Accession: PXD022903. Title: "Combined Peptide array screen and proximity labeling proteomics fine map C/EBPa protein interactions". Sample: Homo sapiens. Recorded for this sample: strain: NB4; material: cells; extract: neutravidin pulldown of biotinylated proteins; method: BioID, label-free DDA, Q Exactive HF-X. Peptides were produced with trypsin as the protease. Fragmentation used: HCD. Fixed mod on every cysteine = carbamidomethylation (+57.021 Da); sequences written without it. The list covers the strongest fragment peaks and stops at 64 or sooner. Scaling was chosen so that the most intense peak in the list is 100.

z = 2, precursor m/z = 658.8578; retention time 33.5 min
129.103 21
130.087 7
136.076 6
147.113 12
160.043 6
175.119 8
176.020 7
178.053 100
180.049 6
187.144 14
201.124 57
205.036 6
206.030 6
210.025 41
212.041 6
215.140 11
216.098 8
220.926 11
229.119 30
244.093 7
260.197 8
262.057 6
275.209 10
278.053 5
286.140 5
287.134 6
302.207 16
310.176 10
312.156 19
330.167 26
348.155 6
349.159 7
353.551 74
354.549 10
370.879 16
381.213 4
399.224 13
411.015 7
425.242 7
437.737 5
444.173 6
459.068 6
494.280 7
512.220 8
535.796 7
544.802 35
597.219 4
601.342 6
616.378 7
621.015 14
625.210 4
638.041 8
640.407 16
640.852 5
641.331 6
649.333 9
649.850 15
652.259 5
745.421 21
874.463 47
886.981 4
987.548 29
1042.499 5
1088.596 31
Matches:
1. DLTLEENQVKK	confident, 99%
Molecular formula: C56H97N15O21 | Calculated monoisotopic mass: 1315.6983 Da | Precursor error: +2.1 ppm | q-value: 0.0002 | Protein's organism: Homo sapiens | Observed mass: 1315.701 Da
Assignments: {"201.124": "a2", "874.463": "y7", "544.802": "y9++", "1088.596": "y9", "229.119": "b2", "987.548": "y8", "330.167": "b3", "745.421": "y6", "129.103": "y1-H2O", "312.156": "b3-H2O", "649.850": "precursor-H2O++", "187.144": "internal LT-CO", "147.113": "y1", "215.140": "internal LT", "275.209": "y2", "216.098": "internal EN-CO", "616.378": "y5", "425.242": "b4-H2O", "244.093": "internal EN", "535.796": "y9-H2O++", "494.280": "y8++", "130.087": "y1-NH3", "601.342": "y10++", "437.737": "y7++", "1042.499": "b9"}